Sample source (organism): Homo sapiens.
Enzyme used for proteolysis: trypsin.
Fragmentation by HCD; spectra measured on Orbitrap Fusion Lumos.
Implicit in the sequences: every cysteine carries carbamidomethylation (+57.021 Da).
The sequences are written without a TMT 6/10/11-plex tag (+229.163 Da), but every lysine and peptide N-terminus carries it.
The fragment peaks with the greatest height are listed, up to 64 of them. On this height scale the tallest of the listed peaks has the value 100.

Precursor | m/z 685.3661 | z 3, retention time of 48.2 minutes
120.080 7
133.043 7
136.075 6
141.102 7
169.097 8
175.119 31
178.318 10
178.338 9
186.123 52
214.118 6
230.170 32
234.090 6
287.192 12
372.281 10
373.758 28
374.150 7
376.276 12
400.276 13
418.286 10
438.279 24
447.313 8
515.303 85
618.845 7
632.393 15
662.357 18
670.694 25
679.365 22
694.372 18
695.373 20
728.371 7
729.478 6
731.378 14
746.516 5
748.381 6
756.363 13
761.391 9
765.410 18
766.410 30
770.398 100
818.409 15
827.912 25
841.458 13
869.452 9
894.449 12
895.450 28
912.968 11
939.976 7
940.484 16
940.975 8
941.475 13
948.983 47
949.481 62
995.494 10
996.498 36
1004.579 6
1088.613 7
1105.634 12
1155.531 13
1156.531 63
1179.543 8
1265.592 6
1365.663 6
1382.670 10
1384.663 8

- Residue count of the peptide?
  It contains 14 residues.

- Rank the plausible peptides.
  GLN[+0.9840]SESMTEETLKR (confident)

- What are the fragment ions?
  {"y(11)^2+": 770.398, "b(3)": 515.303, "intact tag": 230.170, "y(1)": 175.119, "y(4)^2+": 373.758, "y(12)^2+": 827.912, "y(5)^2+": 438.279, "precursor-H2O^3+": 679.365, "y(9)^2+": 662.357, "b(13)^2+": 940.484, "b(6)": 818.409, "b(5)": 731.378, "b(2)": 400.276, "y(7)": 1105.634, "b(1)": 287.192, "a(2)": 372.281, "y(11)-H2O^2+": 761.391, "b(9)": 1179.543, "y(8)^2+": 618.845, "y(7)-NH3": 1088.613, "y(4)-NH3": 729.478, "y(4)": 746.516}

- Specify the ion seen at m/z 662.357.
  That's y(9)^2+ at m/z 662.357, in other words the last 9 residues (SMTEETLKR), charge 2+.

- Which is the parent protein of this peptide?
  Carbamoyl-phosphate synthase [ammonia], mitochondrial (CPS1, P31327), residues 893 to 906.

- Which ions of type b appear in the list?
  b1, b2, b3, b5, b6, b9 and b13.